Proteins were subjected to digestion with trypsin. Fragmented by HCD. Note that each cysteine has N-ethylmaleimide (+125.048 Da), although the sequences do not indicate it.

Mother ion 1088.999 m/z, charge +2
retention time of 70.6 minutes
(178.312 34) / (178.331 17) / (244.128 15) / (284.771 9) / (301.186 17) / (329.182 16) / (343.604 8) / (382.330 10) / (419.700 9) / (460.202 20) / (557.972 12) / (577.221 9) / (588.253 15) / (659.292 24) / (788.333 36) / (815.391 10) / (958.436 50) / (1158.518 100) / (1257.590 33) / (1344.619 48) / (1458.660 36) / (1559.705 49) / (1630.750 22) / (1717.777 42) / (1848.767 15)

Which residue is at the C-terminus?
The residue is arginine (R).

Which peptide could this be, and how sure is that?
#1 GTGLMSATNSVAEGIEAQGCR	0.99

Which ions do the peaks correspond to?
* 460.202 = y3 +GCR
* 588.253 = y4 +Q
* 659.292 = y5 +A
* 788.333 = y6 +E
* 958.436 = y8 +GI
* 1158.518 = y10 +AE
* 1257.590 = y11 +V
* 1344.619 = y12 +S
* 1458.660 = y13 +N
* 1559.705 = y14 +T
* 1630.750 = y15 +A
* 329.182 = b4
* 301.186 = a4

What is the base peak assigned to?
The signal at m/z 1158.518 is annotated y10: the last 10 residues (AEGIEAQGCR), charge 1+.

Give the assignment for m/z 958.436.
The signal at m/z 958.436 corresponds to y8, namely the last 8 residues (GIEAQGCR), charge 1+.

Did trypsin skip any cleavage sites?
None present.

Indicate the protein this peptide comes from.
Fatty acid synthase subunit alpha (FAS1, A0A2Z6EZ44, Rhodotorula toruloides), residues 1928 to 1948; number of other genes with the same peptide: 2.